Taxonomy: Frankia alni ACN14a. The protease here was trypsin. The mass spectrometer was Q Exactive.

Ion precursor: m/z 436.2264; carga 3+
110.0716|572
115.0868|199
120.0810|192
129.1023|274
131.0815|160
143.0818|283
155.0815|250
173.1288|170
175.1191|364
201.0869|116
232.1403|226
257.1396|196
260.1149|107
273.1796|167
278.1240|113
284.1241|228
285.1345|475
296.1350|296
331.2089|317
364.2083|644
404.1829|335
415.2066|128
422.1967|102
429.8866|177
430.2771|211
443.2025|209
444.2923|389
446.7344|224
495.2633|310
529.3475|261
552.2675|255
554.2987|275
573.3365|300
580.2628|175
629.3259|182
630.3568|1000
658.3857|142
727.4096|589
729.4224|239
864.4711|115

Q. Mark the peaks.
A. y1 = 175.1191; y2 = 232.1403; y3 = 331.2089; y4 = 444.2923; y5 = 573.3365; y6 = 630.3568; y7 = 727.4096; y7++ = 364.2083; y8 = 864.4711; b3 = 296.1350; b4 = 443.2025; b5 = 580.2628; b3-H2O = 278.1240; a2 = 131.0815; a4 = 415.2066; a5 = 552.2675; PG internal = 155.0815; HF-CO internal = 257.1396; PGE internal = 284.1241; HF internal = 285.1345; HFH internal = 422.1967; Imm-H = 110.0716; Imm-F = 120.0810

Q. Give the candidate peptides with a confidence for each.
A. GTHFHPGELVGR, confident, 99%